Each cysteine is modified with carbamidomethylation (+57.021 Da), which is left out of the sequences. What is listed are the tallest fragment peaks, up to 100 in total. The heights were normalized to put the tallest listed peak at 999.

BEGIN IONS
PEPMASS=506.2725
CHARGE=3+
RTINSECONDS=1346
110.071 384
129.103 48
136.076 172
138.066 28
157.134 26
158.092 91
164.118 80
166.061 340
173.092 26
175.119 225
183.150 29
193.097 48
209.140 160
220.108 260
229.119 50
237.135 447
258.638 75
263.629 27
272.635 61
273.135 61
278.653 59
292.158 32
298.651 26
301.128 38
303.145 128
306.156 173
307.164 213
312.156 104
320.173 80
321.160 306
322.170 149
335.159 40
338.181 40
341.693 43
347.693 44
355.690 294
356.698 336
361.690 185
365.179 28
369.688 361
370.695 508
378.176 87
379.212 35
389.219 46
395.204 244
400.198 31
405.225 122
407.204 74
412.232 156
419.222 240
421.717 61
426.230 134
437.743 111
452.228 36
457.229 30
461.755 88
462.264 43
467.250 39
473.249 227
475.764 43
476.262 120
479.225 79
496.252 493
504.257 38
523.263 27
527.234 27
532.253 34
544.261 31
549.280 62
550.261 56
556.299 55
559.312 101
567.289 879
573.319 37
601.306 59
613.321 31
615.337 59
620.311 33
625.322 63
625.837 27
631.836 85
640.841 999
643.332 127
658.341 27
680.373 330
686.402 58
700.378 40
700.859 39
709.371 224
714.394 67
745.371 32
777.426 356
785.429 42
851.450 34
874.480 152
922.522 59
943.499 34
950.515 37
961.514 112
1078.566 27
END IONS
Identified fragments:
* 175.119 = y1 +R
* 338.181 = y2 +Y
* 395.204 = y3 +G
* 496.252 = y4 +T
* 567.289 = y5 +A
* 680.373 = y6 +L
* 777.426 = y7 +P
* 389.219 = y7(2+)
* 874.480 = y8 +P
* 437.743 = y8(2+)
* 961.514 = y9 +S
* 559.312 = y10(2+) +R
* 640.841 = y11(2+) +Y
* 709.371 = y12(2+) +H
* 473.249 = y12(3+)
* 237.135 = b2 +VH
* 400.198 = b3 +Y
* 556.299 = b4 +R
* 278.653 = b4(2+)
* 643.332 = b5 +S
* 322.170 = b5(2+)
* 370.695 = b6(2+) +P
* 419.222 = b7(2+) +P
* 950.515 = b8 +L
* 475.764 = b8(2+)
* 158.092 = y1-17
* 320.173 = y2-18
* 321.160 = y2-17
* 378.176 = y3-17
* 479.225 = y4-17
* 549.280 = y5-18
* 550.261 = y5-17
* 943.499 = y9-18
* 631.836 = y11-18(2+)
* 700.859 = y12-17(2+)
* 625.322 = b5-18
* 361.690 = b6-18(2+)
* 467.250 = b8-17(2+)
* 209.140 = a2
* 615.337 = a5
* 922.522 = a8
* 173.092 = AT internal
* 273.135 = HY-28 internal
* 301.128 = HY internal
* 407.204 = YRS internal
* 457.229 = HYR internal
* 504.257 = YRSP internal
* 544.261 = HYRS internal
* 110.071 = imm H
* 136.076 = imm Y
Best candidate: VHYRSPPLATGYR 99%
Modified residues: none
Monoisotopic mass: 1515.7946 Da
Precursor error: +0.7 ppm
Matched intensity: 67%
Precursor neutral mass: 1515.796 Da
Order taken from the database: none

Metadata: The sample: run type: standard. Method used for fragmentation: HCD. Material: synthetic peptides.